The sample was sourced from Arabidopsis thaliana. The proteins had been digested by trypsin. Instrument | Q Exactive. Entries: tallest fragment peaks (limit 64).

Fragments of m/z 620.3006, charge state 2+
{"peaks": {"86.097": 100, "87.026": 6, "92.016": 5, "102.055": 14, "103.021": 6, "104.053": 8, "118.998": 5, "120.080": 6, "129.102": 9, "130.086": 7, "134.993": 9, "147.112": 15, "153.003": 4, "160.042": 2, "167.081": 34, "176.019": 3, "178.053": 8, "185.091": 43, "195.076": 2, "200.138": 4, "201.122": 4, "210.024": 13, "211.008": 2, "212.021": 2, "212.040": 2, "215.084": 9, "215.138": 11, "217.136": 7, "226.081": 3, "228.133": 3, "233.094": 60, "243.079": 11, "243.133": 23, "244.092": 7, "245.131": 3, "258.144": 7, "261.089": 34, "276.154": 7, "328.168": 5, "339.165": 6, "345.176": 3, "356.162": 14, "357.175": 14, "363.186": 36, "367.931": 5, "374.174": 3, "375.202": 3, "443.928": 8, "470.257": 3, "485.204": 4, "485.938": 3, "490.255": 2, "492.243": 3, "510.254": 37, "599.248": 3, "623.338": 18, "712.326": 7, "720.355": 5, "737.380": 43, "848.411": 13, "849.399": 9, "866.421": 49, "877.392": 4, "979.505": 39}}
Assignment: EMLENLFSEK
Match probability: 99%
Mods: none | Theoretical neutral mass: 1238.5853 Da | Precursor mass error: +1.1 ppm | Matched intensity: 78% | Bonds covered: 8 of 9 | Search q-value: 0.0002 | Measured neutral mass: 1238.587 Da | Order not shown by the fragments: E1-M2
Ion assignments: 86.097: immonium L/I; 102.055: a1; 104.053: immonium M; 120.080: immonium F; 129.102: y1-H2O; 130.086: y1-NH3; 147.112: y1; 200.138: NL-CO internal; 215.138: LE-CO internal; 217.136: ML-CO internal; 226.081: EN-H2O internal; 228.133: NL internal; 233.094: a2; 243.079: b2-H2O; 243.133: LE internal; 244.092: EN internal; 245.131: ML internal; 258.144: y2-H2O; 261.089: b2; 276.154: y2; 339.165: LEN-H2O internal; 345.176: y3-H2O; 356.162: b3-H2O; 357.175: LEN internal; 363.186: y3; 374.174: b3; 375.202: NLF internal; 470.257: LENL internal; 485.204: b4-H2O; 490.255: y8^2+; 492.243: y4-H2O; 510.254: y4; 599.248: b5-H2O; 623.338: y5; 712.326: b6-H2O; 720.355: y6-NH3; 737.380: y6; 848.411: y7-H2O; 849.399: y7-NH3; 866.421: y7; 979.505: y8